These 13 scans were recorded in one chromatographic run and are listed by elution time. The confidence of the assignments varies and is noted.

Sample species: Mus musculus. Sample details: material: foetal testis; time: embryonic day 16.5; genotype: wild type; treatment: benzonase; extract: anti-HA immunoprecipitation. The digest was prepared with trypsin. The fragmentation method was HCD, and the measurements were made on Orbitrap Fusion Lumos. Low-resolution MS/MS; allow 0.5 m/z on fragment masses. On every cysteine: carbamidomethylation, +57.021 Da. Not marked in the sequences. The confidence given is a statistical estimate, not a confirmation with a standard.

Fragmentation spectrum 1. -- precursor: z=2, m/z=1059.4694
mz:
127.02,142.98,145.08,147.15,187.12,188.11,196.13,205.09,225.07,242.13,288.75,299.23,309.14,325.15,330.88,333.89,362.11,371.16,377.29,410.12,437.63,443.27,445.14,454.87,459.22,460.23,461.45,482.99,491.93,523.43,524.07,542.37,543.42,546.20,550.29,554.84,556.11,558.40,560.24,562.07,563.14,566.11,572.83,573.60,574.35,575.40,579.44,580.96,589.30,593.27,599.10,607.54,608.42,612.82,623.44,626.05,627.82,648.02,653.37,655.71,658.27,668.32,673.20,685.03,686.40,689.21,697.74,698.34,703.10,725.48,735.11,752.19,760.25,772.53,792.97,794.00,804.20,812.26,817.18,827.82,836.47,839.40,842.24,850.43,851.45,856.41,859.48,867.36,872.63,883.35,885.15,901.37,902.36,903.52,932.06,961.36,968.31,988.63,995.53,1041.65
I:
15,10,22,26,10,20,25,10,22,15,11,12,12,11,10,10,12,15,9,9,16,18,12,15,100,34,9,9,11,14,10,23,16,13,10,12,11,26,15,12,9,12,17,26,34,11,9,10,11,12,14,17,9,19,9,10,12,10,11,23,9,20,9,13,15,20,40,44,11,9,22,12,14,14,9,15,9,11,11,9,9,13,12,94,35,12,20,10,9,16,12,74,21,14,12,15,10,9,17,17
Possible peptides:
1) LQEEGENSNAGSPTEDPSQK with an M+1 precursor (99%)
Assignments:
y1 147.15
b2-NH3 225.07
b2 242.13
y3 362.11
b3 371.16
y4 459.22
y4 isotope 460.23
y5 574.35
y5 isotope 575.40
a6 658.27
b6-H2O 668.32
b6 686.40
y7 804.20
a8 859.48
y8 901.37
y8 isotope 902.36
y9 988.63

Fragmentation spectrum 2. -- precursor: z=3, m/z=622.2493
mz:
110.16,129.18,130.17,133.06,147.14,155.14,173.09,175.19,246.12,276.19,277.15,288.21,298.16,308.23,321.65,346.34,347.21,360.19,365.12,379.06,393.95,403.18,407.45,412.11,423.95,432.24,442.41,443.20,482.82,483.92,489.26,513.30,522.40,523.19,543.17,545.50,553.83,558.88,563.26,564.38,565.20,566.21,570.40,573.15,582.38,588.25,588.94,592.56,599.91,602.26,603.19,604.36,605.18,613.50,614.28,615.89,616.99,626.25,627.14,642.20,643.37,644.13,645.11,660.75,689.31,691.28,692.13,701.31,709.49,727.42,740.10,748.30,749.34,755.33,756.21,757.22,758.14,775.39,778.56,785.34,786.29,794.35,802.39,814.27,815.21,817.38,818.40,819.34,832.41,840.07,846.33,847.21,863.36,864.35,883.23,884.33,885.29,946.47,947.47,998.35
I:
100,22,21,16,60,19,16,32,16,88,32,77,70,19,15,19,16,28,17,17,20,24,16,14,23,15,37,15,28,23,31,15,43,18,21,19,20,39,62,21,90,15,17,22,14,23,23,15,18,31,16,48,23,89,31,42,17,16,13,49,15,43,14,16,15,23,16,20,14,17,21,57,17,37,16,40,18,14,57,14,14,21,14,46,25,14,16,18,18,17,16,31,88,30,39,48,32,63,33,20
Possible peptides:
1) CDCHALGSTN[+0.9840]GQCDIR (90%)
Assignments:
imm. H 110.16
a1 133.06
y1 175.19
b2 276.19
y2 288.21
y5++ 346.34
y3 403.18
y8++ 482.82
y4 563.26
y4 isotope 564.38
b4 573.15
b5 644.13
b5 isotope 645.11
y5 691.28
y6 748.30
y6 isotope 749.34
b6 757.22
b6 isotope 758.14
a7 or y14-H2O++ 786.29
b7 814.27
b7 isotope 815.21
y7 863.36
y7 isotope 864.35

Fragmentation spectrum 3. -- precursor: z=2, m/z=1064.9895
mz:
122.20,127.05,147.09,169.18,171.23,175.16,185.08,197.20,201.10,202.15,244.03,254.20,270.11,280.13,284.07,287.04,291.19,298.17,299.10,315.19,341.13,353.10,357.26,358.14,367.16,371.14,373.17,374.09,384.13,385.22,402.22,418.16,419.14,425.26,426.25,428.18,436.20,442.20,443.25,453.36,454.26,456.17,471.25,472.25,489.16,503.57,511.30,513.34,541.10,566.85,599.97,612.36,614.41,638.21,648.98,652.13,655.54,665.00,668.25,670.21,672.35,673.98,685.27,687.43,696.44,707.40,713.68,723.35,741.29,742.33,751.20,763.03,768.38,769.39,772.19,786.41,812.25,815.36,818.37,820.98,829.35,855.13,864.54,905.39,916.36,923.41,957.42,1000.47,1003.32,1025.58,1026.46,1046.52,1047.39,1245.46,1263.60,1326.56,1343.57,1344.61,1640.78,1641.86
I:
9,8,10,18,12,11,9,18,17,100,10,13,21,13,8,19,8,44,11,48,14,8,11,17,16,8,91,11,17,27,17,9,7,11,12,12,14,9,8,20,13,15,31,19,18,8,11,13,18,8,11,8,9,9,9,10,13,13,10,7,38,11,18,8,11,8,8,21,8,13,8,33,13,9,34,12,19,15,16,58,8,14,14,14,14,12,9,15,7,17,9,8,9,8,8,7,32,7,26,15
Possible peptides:
1) SNISSPVTPTAASSSSTT[+79.9663]PTR (85%)
Assignments:
y1 175.16
b2-NH3 185.08
b2 202.15
b3-NH3 298.17
b3 315.19
y3 373.17
y3 isotope 374.09
b4-H2O 384.13
b4-NH3 385.22
b4 402.22
y4-H3PO4 456.17
b5-H2O 471.25
b5 489.16
y5-NH3 638.21
b7-NH3 668.25
y13++ 672.35
y14-H3PO4++ 673.98
b7 685.27
y6 742.33
b8-H2O 768.38
y16-H3PO4++ or y15++ 772.19
b8 786.41
y17-H3PO4++ 815.36
y8-H3PO4 818.37
y16++ 820.98
y7 829.35
y17++ 864.54
y9-H3PO4 905.39
y8 916.36
y9 1003.32
y13-H3PO4 1245.46
y13-NH3 1326.56
y13 1343.57
y13 isotope 1344.61
y16 1640.78
y16 isotope 1641.86

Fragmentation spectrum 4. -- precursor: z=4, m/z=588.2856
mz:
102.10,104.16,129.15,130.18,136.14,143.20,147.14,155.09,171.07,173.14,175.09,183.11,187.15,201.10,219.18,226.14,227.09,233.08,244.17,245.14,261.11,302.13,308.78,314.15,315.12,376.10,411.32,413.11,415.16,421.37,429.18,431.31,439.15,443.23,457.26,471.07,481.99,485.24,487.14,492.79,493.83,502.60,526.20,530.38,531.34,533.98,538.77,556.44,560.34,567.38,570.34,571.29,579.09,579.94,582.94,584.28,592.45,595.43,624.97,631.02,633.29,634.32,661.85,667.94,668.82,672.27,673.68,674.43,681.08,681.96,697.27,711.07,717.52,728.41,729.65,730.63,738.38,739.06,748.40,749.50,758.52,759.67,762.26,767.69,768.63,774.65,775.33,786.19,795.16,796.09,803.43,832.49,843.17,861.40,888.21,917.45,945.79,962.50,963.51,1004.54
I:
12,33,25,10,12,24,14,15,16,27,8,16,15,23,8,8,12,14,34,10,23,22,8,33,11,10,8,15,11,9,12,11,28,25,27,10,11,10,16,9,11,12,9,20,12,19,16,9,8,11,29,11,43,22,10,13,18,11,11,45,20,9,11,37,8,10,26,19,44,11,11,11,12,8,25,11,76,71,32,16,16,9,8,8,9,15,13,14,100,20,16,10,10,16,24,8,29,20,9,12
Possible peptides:
1) EAMEDGEIDGNKVTLDW[+3.9949]AKPK (85%)
Assignments:
a1 102.10
imm. M 104.16
y1 147.14
a2 173.14
b2-H2O 183.11
b2 201.10
y2 244.17
b3-H2O 314.15
y4 443.23
y10++ 595.43
y17+++ 631.02
y5 or b6 633.29
y12++ 681.08
y13++ 738.38
y6 748.40
y6 isotope 749.50
b7 762.26
y14++ 795.16
y7 861.40
y16++ 888.21
y8 962.50
y8 isotope 963.51

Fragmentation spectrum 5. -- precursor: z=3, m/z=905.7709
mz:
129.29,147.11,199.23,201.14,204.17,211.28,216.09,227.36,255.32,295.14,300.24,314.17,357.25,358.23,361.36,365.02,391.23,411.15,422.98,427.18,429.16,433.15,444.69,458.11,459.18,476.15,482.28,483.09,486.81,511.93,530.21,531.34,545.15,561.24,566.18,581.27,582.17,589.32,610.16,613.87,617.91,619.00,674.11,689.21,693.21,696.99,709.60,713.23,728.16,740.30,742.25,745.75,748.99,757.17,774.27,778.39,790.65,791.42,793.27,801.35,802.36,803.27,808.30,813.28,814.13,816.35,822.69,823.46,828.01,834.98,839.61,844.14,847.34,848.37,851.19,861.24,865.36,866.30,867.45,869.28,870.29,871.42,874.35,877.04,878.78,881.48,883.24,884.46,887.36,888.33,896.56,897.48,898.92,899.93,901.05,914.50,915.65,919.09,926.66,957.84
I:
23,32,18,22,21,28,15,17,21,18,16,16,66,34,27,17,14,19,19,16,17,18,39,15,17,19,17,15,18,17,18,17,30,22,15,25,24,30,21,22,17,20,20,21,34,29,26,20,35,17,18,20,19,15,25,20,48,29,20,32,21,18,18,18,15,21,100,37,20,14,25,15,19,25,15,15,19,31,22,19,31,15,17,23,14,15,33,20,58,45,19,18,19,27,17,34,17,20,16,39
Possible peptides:
1) LPNTYPNSPSPGPGGLGGSVHYATM[+15.9949]AR with an M+1 precursor (55%)
Assignments:
b5 589.32
y14++ 696.99
y6 728.16
y17++ 822.69
y7 865.36
y18++ 866.30
b8 887.36
y19++ 914.50
y20++ 957.84

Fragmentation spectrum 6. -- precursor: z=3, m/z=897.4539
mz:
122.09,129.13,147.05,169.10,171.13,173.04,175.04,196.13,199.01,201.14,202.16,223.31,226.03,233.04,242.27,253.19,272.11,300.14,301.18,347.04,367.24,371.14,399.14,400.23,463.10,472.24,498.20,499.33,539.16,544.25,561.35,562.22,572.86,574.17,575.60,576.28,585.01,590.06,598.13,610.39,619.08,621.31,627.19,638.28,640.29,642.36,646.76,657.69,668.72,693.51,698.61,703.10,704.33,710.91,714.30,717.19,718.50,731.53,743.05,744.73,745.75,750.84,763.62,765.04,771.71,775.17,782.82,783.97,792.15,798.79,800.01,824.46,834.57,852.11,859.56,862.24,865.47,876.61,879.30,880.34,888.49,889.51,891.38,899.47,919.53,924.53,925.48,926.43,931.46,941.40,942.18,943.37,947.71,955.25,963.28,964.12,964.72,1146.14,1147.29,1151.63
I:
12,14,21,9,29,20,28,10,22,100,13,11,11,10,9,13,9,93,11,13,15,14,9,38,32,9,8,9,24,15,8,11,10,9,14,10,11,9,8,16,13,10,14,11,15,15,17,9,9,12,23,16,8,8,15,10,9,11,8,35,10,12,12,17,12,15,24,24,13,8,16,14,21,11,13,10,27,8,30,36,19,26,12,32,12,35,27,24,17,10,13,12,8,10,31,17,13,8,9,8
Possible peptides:
1) AEVVPTPAPQTDAM[+15.9949]DPEPLSQVPKR with an M+1 precursor (95%)
Assignments:
a2 173.04
y1 175.04
b2 201.14
a3 272.11
b3 300.14
b4 399.14
y3 400.23
y8++ 463.10
y4 499.33
y6 714.30
y14++ 800.01
y8 924.53
y8 isotope 925.48
y17++ 963.28

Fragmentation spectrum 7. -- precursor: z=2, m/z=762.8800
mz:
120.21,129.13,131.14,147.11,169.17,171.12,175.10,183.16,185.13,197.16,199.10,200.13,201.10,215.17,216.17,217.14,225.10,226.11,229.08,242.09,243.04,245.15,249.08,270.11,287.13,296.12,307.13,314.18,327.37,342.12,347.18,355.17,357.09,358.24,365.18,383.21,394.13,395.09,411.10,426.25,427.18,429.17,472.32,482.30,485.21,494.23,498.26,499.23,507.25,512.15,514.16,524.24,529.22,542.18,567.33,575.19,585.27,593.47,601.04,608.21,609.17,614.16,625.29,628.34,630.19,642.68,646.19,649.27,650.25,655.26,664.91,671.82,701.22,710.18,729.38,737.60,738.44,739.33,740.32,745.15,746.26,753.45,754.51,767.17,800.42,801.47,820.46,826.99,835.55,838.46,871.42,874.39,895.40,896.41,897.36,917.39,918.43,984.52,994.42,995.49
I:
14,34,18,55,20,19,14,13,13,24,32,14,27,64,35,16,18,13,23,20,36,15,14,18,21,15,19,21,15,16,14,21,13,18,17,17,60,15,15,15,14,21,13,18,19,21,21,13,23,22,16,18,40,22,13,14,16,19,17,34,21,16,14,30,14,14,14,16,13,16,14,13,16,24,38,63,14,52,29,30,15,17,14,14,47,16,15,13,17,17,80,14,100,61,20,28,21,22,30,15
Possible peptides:
1) ELASEVGVMTISCK with an M+1 precursor (99%)
Assignments:
y1-H2O 129.13
y1 147.11
a2 215.17
b2-H2O 225.10
b2 243.04
b3-H2O 296.12
y2 307.13
b3 314.18
b4-H2O 383.21
y3 394.13
y3 isotope 395.09
y4 507.25
b5-H2O 512.15
y5 608.21
y6 739.33
y6 isotope 740.32
prec-H2O++ 753.45
y7 838.46
y8 895.40
y8 isotope 896.41
y9 994.42
y9 isotope 995.49

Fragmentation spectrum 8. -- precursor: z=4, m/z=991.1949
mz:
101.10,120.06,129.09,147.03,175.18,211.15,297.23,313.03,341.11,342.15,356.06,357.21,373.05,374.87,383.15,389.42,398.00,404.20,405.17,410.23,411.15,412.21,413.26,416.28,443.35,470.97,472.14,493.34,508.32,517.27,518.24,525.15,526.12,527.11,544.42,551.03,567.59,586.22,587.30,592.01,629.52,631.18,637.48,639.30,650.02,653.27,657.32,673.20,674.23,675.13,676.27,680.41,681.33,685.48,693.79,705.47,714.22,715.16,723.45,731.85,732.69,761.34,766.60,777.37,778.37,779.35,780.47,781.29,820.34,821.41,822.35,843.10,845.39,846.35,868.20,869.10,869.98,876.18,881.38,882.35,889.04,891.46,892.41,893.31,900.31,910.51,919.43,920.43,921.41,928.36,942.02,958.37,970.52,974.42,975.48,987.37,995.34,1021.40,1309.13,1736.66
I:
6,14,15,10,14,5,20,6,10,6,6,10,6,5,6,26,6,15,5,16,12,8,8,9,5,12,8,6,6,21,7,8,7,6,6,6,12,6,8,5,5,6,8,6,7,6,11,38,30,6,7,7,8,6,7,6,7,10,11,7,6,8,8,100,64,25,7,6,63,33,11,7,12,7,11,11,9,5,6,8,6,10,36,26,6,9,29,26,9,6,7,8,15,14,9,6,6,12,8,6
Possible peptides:
1) ARENSDFVQGN[+0.9840]GADLQDPAKIPDEEDQEDPYLNDR (80%)
2) AREN[+0.9840]SDFVQGNGADLQDPAKIPDEEDQEDPYLNDR (15%)
Too few site-determining ions to place the modification firmly.
Assignments, assuming the first:
imm. F 120.06
y1 175.18
b2-NH3 211.15
b3 357.21
y6++ 389.42
y3 404.20
y3 isotope 405.17
y4 517.27
y4 isotope 518.24
b6 673.20
y5 680.41
b14++ 731.85
y6 777.37
y6 isotope 778.37
b7 820.34
b7 isotope 821.41
y14++ 868.20
a8 891.46
y7 892.41
y7 isotope 893.31
b8 919.43
b18++ 958.37
y8 1021.40

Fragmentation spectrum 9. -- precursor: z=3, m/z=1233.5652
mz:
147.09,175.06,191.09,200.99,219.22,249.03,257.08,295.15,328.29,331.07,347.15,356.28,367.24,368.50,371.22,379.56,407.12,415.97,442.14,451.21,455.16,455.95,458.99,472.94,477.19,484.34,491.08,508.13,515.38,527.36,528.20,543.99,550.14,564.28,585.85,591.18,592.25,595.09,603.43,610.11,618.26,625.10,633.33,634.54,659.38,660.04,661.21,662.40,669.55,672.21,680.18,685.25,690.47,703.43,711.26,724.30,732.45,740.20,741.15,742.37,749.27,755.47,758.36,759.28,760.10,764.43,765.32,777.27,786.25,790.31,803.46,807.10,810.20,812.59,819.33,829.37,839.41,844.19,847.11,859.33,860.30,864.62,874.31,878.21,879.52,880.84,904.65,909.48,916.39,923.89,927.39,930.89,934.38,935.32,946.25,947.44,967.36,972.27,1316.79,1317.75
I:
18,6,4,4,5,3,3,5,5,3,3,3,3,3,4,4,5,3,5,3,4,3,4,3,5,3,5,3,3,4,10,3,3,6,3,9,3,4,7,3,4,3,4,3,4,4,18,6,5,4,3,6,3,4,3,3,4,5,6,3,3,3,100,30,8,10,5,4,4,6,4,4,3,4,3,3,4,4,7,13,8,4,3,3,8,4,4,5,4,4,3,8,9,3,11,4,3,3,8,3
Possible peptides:
1) GQPGSAYDGTGQPSAAYLSMSQGAVANANSTPPPYER with an M+1 precursor (75%)
2) GQ[+0.9840]PGSAYDGTGQPSAAYLSMSQGAVANANSTPPPYER (5%)
Assignments, assuming the first:
y1 175.06
y4 564.28
b7 or y5 661.21
y6 758.36
y6 isotope 759.28
y7 859.33
y7 isotope 860.30
b10 934.38
b10 isotope 935.32
y8 946.25
y8 isotope 947.44

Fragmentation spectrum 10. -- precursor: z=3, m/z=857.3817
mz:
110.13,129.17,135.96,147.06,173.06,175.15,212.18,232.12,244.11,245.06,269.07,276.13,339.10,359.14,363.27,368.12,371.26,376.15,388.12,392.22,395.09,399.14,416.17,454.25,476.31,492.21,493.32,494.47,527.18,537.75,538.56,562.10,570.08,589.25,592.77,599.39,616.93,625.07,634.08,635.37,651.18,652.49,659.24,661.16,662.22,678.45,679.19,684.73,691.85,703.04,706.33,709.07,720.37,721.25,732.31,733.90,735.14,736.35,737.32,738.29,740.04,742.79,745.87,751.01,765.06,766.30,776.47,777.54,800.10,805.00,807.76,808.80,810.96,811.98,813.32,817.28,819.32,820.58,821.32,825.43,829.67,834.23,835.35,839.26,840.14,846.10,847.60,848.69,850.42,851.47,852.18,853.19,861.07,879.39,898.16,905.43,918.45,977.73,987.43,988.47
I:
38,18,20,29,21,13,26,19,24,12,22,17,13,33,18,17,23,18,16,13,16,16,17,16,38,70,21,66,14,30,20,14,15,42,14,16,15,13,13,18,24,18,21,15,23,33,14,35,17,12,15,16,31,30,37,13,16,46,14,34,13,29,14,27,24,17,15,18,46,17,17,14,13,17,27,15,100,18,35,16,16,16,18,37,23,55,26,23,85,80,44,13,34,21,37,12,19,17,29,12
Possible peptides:
1) N[+0.9840]GADCPCHQLDNLSHNFLIMGR (98%)
Assignments:
imm. H 110.13
b2 173.06
y1 175.15
y2 232.12
b3 244.11
b4 359.14
y3 363.27
y4 476.31
y8++ 494.47
y9++ 537.75
y5 589.25
b11++ 635.37
y17+++ 684.73
y12++ 709.07
y6 736.35
y6 isotope 737.32
y18+++ 738.29
y20+++ 800.10
y21+++ 819.32
y14++ 829.67
y7 850.42
b15++ 861.07
y15++ 898.16
y8 987.43
y8 isotope 988.47

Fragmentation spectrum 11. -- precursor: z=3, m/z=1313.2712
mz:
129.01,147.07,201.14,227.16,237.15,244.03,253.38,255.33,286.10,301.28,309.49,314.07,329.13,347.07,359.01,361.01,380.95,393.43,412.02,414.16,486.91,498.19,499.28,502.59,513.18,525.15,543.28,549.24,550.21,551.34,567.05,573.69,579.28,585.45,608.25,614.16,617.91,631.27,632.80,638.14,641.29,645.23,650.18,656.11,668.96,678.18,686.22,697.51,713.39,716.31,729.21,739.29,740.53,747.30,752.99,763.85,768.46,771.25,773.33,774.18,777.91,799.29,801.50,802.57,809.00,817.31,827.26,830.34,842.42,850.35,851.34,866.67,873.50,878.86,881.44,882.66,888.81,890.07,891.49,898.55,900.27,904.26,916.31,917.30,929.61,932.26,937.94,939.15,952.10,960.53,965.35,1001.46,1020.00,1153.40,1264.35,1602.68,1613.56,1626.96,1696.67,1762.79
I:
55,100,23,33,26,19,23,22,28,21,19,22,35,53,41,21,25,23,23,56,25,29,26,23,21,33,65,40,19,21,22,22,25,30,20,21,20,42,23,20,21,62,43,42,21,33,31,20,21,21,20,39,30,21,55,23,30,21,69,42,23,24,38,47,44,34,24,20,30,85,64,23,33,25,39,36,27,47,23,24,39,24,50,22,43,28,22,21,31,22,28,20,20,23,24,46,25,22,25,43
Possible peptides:
1) ASLPESTMVQPSTQELCTTLCPEDPQADTVTSDTVK with an M+1 precursor (90%)
Assignments:
y1-H2O 129.01
y1 147.07
a3 244.03
y3 347.07
b5 498.19
y5 549.24
y5 isotope 550.21
y12++ 631.27
y6 650.18
b7 686.22
b8-H2O 799.29
b8 817.31
y8 850.35
b9 916.31
b9 isotope 917.30
y9 965.35
y15 1602.68
y16 1762.79

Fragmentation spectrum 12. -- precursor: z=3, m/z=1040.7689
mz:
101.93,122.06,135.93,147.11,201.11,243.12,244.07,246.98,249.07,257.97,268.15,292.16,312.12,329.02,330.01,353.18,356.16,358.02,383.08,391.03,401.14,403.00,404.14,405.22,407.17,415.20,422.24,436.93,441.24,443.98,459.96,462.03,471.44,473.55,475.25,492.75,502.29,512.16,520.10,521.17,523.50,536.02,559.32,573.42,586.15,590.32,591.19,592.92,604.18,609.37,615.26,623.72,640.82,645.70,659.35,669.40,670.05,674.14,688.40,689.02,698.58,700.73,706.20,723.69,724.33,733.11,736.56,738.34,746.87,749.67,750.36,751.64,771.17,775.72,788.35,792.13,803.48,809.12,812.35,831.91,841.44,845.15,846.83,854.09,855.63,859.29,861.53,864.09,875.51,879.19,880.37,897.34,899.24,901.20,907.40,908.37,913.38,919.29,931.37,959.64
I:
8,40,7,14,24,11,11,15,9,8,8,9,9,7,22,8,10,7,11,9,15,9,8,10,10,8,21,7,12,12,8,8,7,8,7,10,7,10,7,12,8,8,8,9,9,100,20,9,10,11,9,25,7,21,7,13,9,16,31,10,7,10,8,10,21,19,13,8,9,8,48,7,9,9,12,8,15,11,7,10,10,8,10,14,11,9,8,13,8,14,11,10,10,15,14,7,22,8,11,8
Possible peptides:
1) N[+0.9840]GLDGKDSEEAEEAELYQDLYCPACDK (90%)
Assignments:
y1 147.11
b3-H2O 268.15
b4 401.14
y3-NH3 405.22
y3 422.24
b5-NH3 441.24
y4-H2O 475.25
b11++ 559.32
y5 590.32
y5 isotope 591.19
b13++ 688.40
y6 750.36
b8 or b15++ 788.35
b16++ 845.15
y7 913.38

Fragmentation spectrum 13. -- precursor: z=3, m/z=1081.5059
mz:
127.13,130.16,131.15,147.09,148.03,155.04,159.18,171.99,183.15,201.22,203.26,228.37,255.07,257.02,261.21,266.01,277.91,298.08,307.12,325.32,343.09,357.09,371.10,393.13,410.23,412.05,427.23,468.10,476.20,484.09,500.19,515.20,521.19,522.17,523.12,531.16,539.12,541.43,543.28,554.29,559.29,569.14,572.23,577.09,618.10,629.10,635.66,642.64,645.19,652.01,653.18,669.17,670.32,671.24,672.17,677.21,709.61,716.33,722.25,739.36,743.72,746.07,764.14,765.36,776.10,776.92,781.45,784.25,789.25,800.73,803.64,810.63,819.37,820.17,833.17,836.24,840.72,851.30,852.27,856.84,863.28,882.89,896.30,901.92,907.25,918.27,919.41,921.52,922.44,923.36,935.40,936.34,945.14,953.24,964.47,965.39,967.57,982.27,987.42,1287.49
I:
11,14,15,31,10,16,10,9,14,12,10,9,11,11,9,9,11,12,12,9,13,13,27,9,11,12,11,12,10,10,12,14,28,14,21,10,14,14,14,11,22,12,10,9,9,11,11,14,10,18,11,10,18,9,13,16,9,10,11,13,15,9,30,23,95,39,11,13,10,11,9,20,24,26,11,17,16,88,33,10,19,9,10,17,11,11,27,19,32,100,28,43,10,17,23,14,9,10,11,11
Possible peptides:
1) VSPICLPGTSSEYNVSPGDM[+15.9949]GLISGWGSTEK with an M+1 precursor (80%)
2) VSPICLPGTSSEYNVSP[+15.9949]GDMGLISGWGSTEK with an M+1 precursor (10%)
Too few site-determining ions to place the modification firmly.
Assignments, assuming the first:
y1 147.09
y5++ 261.21
y5 521.19
b6 670.32
b6 isotope 671.24
a7 739.36
y15++ 776.10
y16++ 819.37
y8 851.30
y8 isotope 852.27
b18++ 923.36
y9 964.47
y9 isotope 965.39